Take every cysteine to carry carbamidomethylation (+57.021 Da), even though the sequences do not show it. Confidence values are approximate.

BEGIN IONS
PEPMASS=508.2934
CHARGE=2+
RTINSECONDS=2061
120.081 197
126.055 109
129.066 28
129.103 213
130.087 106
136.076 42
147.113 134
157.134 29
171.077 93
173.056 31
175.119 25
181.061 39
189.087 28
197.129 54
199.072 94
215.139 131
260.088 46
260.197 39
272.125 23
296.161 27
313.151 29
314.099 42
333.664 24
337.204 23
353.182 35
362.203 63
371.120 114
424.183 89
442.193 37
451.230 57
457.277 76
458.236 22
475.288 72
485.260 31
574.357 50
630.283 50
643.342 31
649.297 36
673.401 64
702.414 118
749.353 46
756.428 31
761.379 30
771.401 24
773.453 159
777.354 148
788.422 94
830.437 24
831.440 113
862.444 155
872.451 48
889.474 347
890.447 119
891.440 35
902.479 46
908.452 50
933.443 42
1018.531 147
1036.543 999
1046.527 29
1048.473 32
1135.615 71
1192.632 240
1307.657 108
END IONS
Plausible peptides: {"EIAGAVLSQK": "very high, 99%"}
Formula: C44H78N12O15; Monoisotopic mass: 1014.5710 Da; Measured neutral mass: 1014.572 Da
Ions assigned: y(1)-H2O 129.103, y(1)-NH3 130.087, y(1) 147.113, a(2) 215.139, b(3)-H2O 296.161, b(4)-H2O 353.182, y(3) 362.203, y(4)-H2O 457.277, y(4) 475.288, y(5) 574.357, y(7) 702.414, y(8)-NH3 756.428, y(8) 773.453
Probable second peptide in the scan: ESDGVFTDREQLK, charge 3, m/z 508.58; its peaks: y(2) 260.197, y(5) 673.401, y(6) 788.422, y(7) 889.474, y(8) 1036.543, y(9) 1135.615, y(10) 1192.632, y(11) 1307.657

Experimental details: Sample conditions: organism: Treponema phagedenis; material: cell pellet. Proteolysis was carried out with trypsin. Source instrument: Q Exactive.